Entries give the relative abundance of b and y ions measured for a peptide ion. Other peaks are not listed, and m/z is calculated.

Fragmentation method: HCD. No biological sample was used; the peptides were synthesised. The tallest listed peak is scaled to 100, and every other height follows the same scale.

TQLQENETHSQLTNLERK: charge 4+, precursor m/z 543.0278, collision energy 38
- 147.113:5 = y1
- 152.111:4 = y2++
- 230.114:100 = b2
- 273.174:3 = y4++
- 303.214:19 = y2
- 330.195:4 = y5++
- 343.198:12 = b3
- 380.719:4 = y6++
- 432.257:29 = y3
- 437.261:1 = y7++
- 471.256:1 = b4
- 544.807:5 = y9++
- 545.341:31 = y4
- 613.336:20 = y10++
- 659.383:56 = y5
- 663.860:11 = y11++
- 728.381:6 = y12++
- 760.431:47 = y6
- 785.403:12 = y13++
- 849.924:16 = y14++
- 873.515:29 = y7
- 913.953:2 = y15++
- 1001.574:17 = y8
- 1088.606:38 = y9
- 1225.665:11 = y10
- 1326.712:1 = y11

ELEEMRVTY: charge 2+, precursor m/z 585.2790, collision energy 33
- 182.081:75 = y1
- 243.134:26 = b2
- 283.129:30 = y2
- 372.177:5 = b3
- 382.197:1 = y3
- 538.298:34 = y4
- 669.339:72 = y5
- 788.361:9 = b6
- 798.381:75 = y6
- 887.429:5 = b7
- 927.424:100 = y7
- 988.477:3 = b8
- 1040.508:5 = y8

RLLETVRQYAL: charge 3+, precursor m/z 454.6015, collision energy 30
- 132.102:41 = y1
- 203.139:7 = y2
- 270.192:3 = b2
- 383.277:7 = b3
- 434.772:17 = b7++
- 498.801:66 = b8++
- 512.319:7 = b4
- 580.333:100 = b9++
- 613.367:4 = b5
- 615.851:90 = b10++
- 650.362:4 = y5
- 712.435:1 = b6
- 850.478:1 = y7

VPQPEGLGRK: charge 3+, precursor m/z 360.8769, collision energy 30
- 147.113:3 = y1
- 180.621:2 = y3++
- 197.128:6 = b2
- 237.163:6 = y4++
- 265.674:14 = y5++
- 303.214:1 = y2
- 325.187:4 = b3
- 330.195:3 = y6++
- 360.235:56 = y3
- 378.722:100 = y7++
- 422.240:2 = b4
- 442.751:2 = y8++
- 473.319:9 = y4
- 491.277:6 = y9++
- 530.341:49 = y5
- 608.304:2 = b6
- 659.383:22 = y6
- 756.436:80 = y7
- 884.495:1 = y8

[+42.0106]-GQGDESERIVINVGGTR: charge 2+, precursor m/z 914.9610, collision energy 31
- 175.119:23 = y1
- 228.098:10 = b2
- 285.119:5 = b3
- 390.210:14 = y4
- 400.146:10 = b4
- 451.186:4 = b8++
- 489.278:8 = y5
- 507.728:2 = b9++
- 529.189:7 = b5
- 542.833:31 = y10++
- 557.262:3 = b10++
- 603.321:18 = y6
- 607.354:5 = y11++
- 650.870:28 = y12++
- 715.392:100 = y13++
- 716.405:16 = y7
- 772.905:4 = y14++
- 801.416:6 = y15++
- 815.473:20 = y8
- 901.365:11 = b8
- 928.557:22 = y9
- 1014.449:6 = b9
- 1113.517:12 = b10
- 1226.601:12 = b11
- 1340.644:8 = b12
- 1439.713:4 = b13
- 1654.803:3 = b16

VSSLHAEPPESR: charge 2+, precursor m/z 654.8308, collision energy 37
- 175.119:11 = y1
- 187.108:2 = b2
- 262.151:27 = y2
- 274.140:2 = b3
- 461.723:25 = y8++
- 488.246:6 = y4
- 518.265:2 = y9++
- 524.283:8 = b5
- 585.299:100 = y5
- 595.320:8 = b6
- 605.297:4 = y11++
- 714.342:21 = y6
- 724.362:8 = b7
- 785.379:53 = y7
- 922.438:29 = y8
- 1035.522:1 = y9
- 1122.554:2 = y10

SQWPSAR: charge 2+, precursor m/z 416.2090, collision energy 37
- 175.119:34 = y1
- 215.624:4 = y4++
- 216.098:71 = b2
- 246.156:4 = y2
- 333.188:9 = y3
- 430.241:100 = y4
- 616.320:53 = y5